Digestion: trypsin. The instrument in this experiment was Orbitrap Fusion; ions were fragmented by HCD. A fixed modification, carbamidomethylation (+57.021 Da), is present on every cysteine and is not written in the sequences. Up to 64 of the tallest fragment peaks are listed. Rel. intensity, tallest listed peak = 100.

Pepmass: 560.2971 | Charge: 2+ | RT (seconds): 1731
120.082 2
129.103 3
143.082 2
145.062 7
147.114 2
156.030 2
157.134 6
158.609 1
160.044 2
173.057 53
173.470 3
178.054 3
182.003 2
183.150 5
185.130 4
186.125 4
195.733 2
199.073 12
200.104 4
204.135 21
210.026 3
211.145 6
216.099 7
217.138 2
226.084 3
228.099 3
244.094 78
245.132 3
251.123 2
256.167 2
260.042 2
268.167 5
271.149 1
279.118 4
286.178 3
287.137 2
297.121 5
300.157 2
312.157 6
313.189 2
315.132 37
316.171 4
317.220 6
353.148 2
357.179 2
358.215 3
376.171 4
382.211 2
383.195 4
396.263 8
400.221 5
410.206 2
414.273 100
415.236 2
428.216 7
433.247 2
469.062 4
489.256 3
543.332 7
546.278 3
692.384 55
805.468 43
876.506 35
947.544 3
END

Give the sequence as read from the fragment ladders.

Precursor m/z = 560.2971, charge = 2+, neutral mass = 1118.580 Da.

The y series is read from the C-terminus and starts from water plus a proton (19.018):
y1 147.114: +128.096 = K
y2 204.135: +57.021 = G
y3 317.220: +113.085 = L/I
y4 414.273: +97.053 = P
y6 692.384: +278.111 = possibly F + M (order not shown)
y7 805.468: +113.084 = L/I
y8 876.506: +71.038 = A
y9 947.544: +71.038 = A
MH+ exceeds the last y ion by 172.04, corresponding to possibly D + G (order not shown)

b ions read from the N-terminal end; the starting point is a proton (1.007):
b2 173.057: +172.050 = possibly D + G (order not shown)
b3 244.094: +71.037 = A
b4 315.132: +71.038 = A
b5 428.216: +113.084 = L/I

From these steps alone: {172.050}AAL{278.111}PLGK. Any L could be I.

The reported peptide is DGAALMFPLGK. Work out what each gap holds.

172.050 Da is DG, whose residues add up to 172.048.
278.111 Da is MF, whose residues add up to 278.109.
The whole peptide comes to 1118.579 Da, against 1118.580 measured.

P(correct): 99%
Assigned peaks: y1 = 147.11; y2 = 204.14; y3 = 317.22; y4 = 414.27; y6 = 692.38; y7 = 805.47; y8 = 876.51; y9 = 947.54; b2 = 173.06; b3 = 244.09; b4 = 315.13; b5 = 428.22; y1-H2O = 129.10; y2-H2O = 186.13; y4-H2O = 396.26; b3-H2O = 226.08; b4-H2O = 297.12; b5-H2O = 410.21; a2 = 145.06; a3 = 216.10; a4 = 287.14; a5 = 400.22; int AA = 143.08; int AL-CO = 157.13; int PL-CO = 183.15; int AL = 185.13; int GAA = 200.10; int PL = 211.15; int LM-CO = 217.14; int LM = 245.13; int MF-CO = 251.12; int AAL = 256.17; int PLG = 268.17; int MF = 279.12; int GAAL = 313.19; int ALM = 316.17; int FPL = 358.22; int MFP = 376.17; int FPLG = 415.24; int LMFP = 489.26; imm(F) = 120.08